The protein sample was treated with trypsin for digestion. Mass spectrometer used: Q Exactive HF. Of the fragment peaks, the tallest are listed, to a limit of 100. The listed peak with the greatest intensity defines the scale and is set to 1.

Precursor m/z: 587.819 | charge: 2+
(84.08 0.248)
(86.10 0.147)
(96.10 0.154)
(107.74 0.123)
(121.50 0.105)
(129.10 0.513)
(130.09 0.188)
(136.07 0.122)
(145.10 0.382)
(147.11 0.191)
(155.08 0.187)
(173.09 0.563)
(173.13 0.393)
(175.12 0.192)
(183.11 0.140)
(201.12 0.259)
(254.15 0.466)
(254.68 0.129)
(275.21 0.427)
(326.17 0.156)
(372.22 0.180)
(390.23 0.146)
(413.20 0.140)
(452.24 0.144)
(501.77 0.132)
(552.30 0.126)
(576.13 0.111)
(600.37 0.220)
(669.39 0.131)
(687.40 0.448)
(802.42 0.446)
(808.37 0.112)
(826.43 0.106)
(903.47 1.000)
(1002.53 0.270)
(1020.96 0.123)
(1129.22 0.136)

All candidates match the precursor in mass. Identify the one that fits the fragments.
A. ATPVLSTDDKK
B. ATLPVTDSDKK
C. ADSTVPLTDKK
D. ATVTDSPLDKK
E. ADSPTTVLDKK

D, ATVTDSPLDKK.

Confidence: firm
Annotation: 903.47 [y8]; 173.09 [b2]; 129.10 [y1-H2O]; 254.15 [b3-H2O]; 687.40 [y6]; 802.42 [y7]; 275.21 [y2]; 173.13 [TV-CO internal]; 145.10 [a2]; 1002.53 [y9]; 201.12 [TV internal]; 84.08 [imm(K-NH3)]; 600.37 [y5]; 147.11 [y1]; 130.09 [y1-NH3]; 155.08 [b2-H2O]; 372.22 [y3-H2O]; 326.17 [PLD internal]; 86.10 [imm(L/I)]; 390.23 [y3]; 452.24 [y8²⁺]; 183.11 [TV-H2O internal]; 413.20 [DSPL internal]; 501.77 [y9²⁺]; 669.39 [y6-H2O]; 552.30 [y10²⁺]